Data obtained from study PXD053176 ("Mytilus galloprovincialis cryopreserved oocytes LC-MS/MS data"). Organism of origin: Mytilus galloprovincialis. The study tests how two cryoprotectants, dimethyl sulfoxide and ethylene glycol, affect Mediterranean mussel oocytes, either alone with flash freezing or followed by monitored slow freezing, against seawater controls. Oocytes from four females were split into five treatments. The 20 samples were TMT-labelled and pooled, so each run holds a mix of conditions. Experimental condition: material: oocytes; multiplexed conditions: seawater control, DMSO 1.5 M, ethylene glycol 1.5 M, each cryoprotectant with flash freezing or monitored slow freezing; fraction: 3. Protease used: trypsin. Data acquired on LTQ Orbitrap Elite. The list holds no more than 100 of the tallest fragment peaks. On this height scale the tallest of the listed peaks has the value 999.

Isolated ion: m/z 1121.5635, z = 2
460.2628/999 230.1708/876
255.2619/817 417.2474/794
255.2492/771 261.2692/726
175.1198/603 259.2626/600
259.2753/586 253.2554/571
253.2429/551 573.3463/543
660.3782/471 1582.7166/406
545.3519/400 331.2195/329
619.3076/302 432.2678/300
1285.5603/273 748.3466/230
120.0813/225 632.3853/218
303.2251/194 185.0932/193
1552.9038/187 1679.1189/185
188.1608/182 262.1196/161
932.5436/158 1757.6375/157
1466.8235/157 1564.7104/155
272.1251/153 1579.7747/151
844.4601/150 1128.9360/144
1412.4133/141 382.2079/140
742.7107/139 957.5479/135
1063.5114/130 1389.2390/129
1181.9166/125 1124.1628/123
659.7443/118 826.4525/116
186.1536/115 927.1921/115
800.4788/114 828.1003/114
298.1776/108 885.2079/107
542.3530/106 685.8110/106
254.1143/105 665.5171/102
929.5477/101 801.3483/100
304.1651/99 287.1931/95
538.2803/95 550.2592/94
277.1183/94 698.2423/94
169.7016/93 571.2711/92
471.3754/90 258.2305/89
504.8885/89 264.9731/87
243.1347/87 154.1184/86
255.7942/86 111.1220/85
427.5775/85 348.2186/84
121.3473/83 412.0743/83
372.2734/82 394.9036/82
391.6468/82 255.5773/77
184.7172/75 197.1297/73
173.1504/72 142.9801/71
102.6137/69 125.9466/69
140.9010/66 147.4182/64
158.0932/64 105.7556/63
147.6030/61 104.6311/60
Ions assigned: [(120.08, "imm F"), (158.09, "y1-17"), (175.12, "y1"), (230.17, "tag ion"), (254.11, "internal-SPS-18"), (272.13, "internal-SPS"), (298.18, "internal-LSP"), (303.23, "a1"), (304.17, "y2"), (331.22, "b1"), (417.25, "y3"), (432.27, "a2"), (460.26, "b2"), (545.35, "a3"), (573.35, "b3"), (619.31, "y5"), (632.39, "a4"), (660.38, "b4"), (748.35, "y6"), (826.45, "b6-18"), (844.46, "b6"), (929.55, "a7"), (957.55, "b7"), (1285.56, "y10")]
Plausible peptides: {"(+229.16)-TELSPSIFNFEESDLER": "90%"}
Formula: C96[13C]4H153N22[15N]O35
Calculated monoisotopic mass: 2241.1004 Da
Mass error: +5.4 ppm
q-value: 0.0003
Taxon: Mytilus galloprovincialis
Observed mass: 2241.112 Da